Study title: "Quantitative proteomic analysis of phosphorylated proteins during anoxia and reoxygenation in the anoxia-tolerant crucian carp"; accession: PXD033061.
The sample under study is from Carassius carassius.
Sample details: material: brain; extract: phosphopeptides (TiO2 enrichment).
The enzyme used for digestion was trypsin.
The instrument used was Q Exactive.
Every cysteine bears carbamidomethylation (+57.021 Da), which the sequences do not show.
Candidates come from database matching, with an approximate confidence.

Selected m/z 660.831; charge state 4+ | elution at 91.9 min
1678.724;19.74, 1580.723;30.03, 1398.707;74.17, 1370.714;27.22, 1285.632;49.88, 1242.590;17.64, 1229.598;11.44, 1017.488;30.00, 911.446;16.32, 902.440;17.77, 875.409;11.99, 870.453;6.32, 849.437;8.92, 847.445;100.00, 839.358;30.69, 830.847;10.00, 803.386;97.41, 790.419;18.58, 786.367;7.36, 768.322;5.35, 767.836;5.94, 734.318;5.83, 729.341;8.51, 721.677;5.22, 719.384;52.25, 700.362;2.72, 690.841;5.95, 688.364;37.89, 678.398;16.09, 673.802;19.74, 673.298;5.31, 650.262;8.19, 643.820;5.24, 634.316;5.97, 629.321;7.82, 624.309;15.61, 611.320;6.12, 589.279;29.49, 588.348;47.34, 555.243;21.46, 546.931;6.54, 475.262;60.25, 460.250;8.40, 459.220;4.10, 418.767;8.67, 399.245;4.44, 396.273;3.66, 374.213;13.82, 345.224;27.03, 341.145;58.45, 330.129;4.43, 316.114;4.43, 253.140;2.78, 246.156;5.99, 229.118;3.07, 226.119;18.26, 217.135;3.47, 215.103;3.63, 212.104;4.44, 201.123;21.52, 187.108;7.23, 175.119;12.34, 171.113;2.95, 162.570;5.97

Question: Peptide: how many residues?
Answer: 23 residues in total.

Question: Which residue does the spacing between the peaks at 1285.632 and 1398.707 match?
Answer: It works out to 113.075, which fits leucine or isoleucine (L/I) (residue mass 113.084).

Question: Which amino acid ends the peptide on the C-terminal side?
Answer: Residue: arginine (R).

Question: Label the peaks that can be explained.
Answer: 175.12 y1, 201.12 a2, 229.12 b2, 316.11 int. DEA, 330.13 int. DVD, 341.15 int. PQD, 345.22 y3, 460.25 y4, 555.24 int. PQDVD, 634.32 b11-H2O^2, 688.36 y6, 690.84 b12-H2O^2, 729.34 b6, 786.37 y7-NH3, 803.39 y7, 1017.49 y9, 1242.59 y11, 1285.63 b11, 1370.71 a12, 1398.71 b12

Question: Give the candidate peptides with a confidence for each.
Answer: DLNKEEKDEALIPQDVDVEDGLR
Conf.: confident

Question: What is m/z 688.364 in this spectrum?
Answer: Identity of m/z 688.364: y6 - the last 6 residues (VEDGLR), charge 1+.

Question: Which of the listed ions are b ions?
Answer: b2, b6, b11 and b12.

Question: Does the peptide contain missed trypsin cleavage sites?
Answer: 2 left uncut: after K4 and K7.

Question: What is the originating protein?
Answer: Integral membrane protein 2 (LOC113050859, A0A6P6KCS3, Carassius auratus), residues 14 to 36.